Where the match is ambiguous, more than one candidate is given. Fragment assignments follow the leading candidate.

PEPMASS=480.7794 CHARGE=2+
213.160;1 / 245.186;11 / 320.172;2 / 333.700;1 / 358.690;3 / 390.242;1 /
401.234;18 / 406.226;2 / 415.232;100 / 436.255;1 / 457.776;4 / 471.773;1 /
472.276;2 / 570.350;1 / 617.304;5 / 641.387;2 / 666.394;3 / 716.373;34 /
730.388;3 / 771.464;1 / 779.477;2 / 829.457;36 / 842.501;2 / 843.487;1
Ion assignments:
- 245.186: y2 +LL
- 570.350: y5 +PEV
- 641.387: y6 +A
- 320.172: b2 +YR
- 617.304: b5 +APE
- 716.373: b6 +V
- 358.690: b6++
- 829.457: b7 +L
- 415.232: b7++
- 779.477: y7-H2O
- 390.242: y7-H2O++
- 406.226: b7-H2O++
- 471.773: p-H2O++
- 213.160: internal VL
Proposed peptide: YRAPEVLL
ID confidence: moderate
Could also be: YRAPEVIL [very weak]
I/L variants: identical fragment masses.

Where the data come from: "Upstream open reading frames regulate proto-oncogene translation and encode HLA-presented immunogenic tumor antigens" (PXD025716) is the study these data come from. Sample source (organism): Homo sapiens. Experimental condition: material: CD34-enriched hematopoietic progenitor cells from mobilized blood; clinical group: benign (no hematological malignancy); extract: HLA class I peptides (W6/32 immunoaffinity); method: nano-LC-MS/MS, Orbitrap Fusion Lumos, CID, positive. Enzyme: none (no digestion step). The technique used to fragment the peptides was CID.